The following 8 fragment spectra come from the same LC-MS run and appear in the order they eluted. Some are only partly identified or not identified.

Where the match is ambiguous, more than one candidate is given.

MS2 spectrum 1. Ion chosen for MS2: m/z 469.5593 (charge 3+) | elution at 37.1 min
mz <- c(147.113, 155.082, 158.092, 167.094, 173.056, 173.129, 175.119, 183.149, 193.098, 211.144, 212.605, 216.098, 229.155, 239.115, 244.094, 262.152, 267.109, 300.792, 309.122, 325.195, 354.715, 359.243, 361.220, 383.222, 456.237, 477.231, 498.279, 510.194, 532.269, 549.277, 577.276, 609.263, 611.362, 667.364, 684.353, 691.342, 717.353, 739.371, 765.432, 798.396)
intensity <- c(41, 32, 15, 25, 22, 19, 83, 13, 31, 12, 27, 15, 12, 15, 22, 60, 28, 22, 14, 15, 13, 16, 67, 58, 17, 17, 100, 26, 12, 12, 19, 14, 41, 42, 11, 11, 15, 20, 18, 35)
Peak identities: 175.119 [y1]; 359.243 [y3]; 667.364 [y6]; 798.396 [y7]; 267.109 [b2]; 510.194 [b5]; 609.263 [b6]; 158.092 [y1-17]; 239.115 [a2]; 244.094 [AGD internal]
ID: HEAGDVMGGH(+57.02)AIR (prob. 70%)

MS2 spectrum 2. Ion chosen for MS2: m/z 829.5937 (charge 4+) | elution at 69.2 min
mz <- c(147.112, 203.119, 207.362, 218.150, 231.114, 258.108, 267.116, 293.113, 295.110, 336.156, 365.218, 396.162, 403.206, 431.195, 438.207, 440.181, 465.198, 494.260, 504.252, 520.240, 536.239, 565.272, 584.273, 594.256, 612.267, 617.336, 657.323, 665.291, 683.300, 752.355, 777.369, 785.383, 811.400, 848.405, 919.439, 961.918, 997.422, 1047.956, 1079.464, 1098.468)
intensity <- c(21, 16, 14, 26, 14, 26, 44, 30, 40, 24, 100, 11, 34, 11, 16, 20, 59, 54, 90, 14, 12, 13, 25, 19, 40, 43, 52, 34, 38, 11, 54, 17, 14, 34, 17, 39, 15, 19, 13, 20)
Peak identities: 403.206 [y4]; 504.252 [y5]; 617.336 [y6]; 777.369 [y7]; 848.405 [y8]; 919.439 [y9]; 1079.464 [y10]; 258.108 [b3]; 565.272 [b6]
ID: AADAHVDAHYYEQNEQPTGTC(+57.02)AAC(+57.02)ITGGNR plus a calcium ion in place of two protons (+37.947 Da), site not determined (prob. 40%)

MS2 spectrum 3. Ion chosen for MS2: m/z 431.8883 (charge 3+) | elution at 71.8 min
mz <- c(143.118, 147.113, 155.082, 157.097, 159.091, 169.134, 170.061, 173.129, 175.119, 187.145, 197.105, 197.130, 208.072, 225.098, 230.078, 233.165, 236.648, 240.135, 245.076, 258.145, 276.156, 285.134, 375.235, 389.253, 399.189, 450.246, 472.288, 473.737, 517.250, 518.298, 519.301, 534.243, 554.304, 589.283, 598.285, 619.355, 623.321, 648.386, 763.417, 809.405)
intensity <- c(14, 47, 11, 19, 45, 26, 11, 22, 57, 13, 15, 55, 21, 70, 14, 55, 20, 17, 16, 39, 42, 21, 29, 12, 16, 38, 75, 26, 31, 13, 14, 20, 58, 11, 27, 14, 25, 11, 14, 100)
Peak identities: 175.119 [y1]; 389.253 [y3]; 623.321 [y5]; 809.405 [y6]; 473.737 [y7^2]; 517.250 [y8^2]; 233.165 [a2]; 534.243 [WD(-18.01)HI internal]; 159.091 [imm. W]
ID: FLSHWD(-18.01)HITR (prob. 85%)

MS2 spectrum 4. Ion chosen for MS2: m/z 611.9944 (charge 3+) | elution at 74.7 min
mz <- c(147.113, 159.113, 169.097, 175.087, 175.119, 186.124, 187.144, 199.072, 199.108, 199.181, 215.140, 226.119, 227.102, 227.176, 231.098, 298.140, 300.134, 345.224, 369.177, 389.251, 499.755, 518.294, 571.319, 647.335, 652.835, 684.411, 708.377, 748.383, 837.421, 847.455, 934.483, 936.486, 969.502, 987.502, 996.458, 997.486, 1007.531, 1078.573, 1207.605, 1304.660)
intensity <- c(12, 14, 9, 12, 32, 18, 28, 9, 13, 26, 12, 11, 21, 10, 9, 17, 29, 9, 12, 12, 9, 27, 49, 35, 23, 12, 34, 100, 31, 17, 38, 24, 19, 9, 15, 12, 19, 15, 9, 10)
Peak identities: 175.119 [y1]; 389.251 [y3]; 518.294 [y4]; 647.335 [y5]; 748.383 [y6]; 847.455 [y7]; 934.483 [y8]; 215.140 [b2]; 684.411 [b6]; 987.502 [b9]; 186.124 [y3-18^2]; 969.502 [b9-18]; 187.144 [a2]; 231.098 [TE internal]
ID: TLK(+57.02)GLNSESVTEETLR (prob. 35%)

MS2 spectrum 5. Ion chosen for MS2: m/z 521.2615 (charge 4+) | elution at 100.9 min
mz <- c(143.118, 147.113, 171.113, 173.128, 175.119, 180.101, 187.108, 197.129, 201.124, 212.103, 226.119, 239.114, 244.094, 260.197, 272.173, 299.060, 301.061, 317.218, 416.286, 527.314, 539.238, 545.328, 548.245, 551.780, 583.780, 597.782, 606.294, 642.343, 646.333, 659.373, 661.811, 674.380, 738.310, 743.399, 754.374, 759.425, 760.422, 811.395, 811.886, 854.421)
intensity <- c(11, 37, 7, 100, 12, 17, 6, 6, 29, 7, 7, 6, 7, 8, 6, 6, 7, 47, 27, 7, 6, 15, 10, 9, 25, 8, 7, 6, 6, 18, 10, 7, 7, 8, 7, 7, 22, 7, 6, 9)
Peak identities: -
ID: unassigned

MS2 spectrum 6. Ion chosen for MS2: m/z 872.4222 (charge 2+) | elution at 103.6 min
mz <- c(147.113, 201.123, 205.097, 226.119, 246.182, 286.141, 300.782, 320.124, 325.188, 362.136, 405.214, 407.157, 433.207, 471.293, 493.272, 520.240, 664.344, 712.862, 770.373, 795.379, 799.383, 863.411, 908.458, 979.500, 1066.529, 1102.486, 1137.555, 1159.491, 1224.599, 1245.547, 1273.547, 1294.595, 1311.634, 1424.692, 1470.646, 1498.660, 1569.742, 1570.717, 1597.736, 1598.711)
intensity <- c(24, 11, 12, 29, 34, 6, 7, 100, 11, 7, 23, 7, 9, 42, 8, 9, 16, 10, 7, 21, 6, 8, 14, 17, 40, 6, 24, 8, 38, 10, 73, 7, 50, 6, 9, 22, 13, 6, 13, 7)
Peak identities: -
ID: no confident match

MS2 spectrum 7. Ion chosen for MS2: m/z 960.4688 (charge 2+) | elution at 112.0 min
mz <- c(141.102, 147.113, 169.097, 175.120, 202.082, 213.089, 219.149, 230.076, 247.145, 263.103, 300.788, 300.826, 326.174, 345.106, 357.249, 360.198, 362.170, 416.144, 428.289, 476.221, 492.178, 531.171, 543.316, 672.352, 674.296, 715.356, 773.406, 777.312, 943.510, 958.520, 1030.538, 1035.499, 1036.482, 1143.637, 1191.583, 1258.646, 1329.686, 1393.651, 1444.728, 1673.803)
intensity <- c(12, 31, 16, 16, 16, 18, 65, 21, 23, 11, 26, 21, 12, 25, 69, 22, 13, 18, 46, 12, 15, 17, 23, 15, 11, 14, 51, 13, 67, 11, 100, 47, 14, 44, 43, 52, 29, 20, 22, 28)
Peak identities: 147.113 [y1]; 357.249 [y3]; 428.289 [y4]; 543.316 [y5]; 672.352 [y6]; 773.406 [y7]; 943.510 [y9]; 1030.538 [y10]; 1143.637 [y11]; 1258.646 [y12]; 1329.686 [y13]; 1444.728 [y14]; 1673.803 [y16]; 247.145 [b2]; 362.170 [b3]; 476.221 [b4]; 777.312 [b7]; 219.149 [a2]; 141.102 [AP-28 internal]; 169.097 [AP internal]; 202.082 [N(+0.98)N-28 internal]; 230.076 [N(+0.98)N internal]; 263.103 [FN(+0.98) internal]; 345.106 [N(+0.98)ND internal]; 416.144 [N(+0.98)NDA internal]
ID: VFN(+0.98)NDADLSGITEDAPLK (prob. 90%) / VFNN(+0.98)DADLSGITEDAPLK (prob. 5%)

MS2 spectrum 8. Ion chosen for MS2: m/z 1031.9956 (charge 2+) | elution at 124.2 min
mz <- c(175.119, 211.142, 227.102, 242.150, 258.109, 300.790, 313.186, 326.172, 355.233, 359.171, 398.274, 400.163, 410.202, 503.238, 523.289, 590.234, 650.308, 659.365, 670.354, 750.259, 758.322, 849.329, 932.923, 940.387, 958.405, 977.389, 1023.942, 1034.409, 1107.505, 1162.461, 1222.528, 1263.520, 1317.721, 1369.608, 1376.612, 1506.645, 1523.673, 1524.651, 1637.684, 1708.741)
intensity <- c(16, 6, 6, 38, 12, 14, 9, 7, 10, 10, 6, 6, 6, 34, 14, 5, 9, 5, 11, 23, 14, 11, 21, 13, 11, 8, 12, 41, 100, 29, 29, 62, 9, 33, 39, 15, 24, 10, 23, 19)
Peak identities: 175.119 [y1]; 590.234 [y5]; 750.259 [y6]; 849.329 [y7]; 977.389 [y8]; 1034.409 [y9]; 1162.461 [y10]; 1263.520 [y11]; 1376.612 [y12]; 1523.673 [y13]; 1637.684 [y14]; 1708.741 [y15]; 242.150 [b3]; 355.233 [b4]; 1506.645 [y13-17]; 523.289 [b6-17]; 670.354 [b7-17]
ID: GALLANFLTQGQVC(+57.02)C(+57.02)N(-17.03)GTR (prob. 70%)

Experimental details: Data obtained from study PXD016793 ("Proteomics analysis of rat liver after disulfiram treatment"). In terms of species, the sample is from Rattus norvegicus. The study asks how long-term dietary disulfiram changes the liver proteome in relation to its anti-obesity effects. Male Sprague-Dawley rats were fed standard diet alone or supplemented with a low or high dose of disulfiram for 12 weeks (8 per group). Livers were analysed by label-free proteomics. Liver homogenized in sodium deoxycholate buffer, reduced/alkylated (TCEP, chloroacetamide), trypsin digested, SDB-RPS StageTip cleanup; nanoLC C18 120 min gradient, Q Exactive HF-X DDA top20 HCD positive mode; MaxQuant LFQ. Experimental condition: strain: Sprague-Dawley; material: liver; treatment: none (standard diet alone); dose: 0 mg/kg body weight; medium: standard diet; time: 12 weeks. Proteolysis: trypsin. Fragmentation | HCD.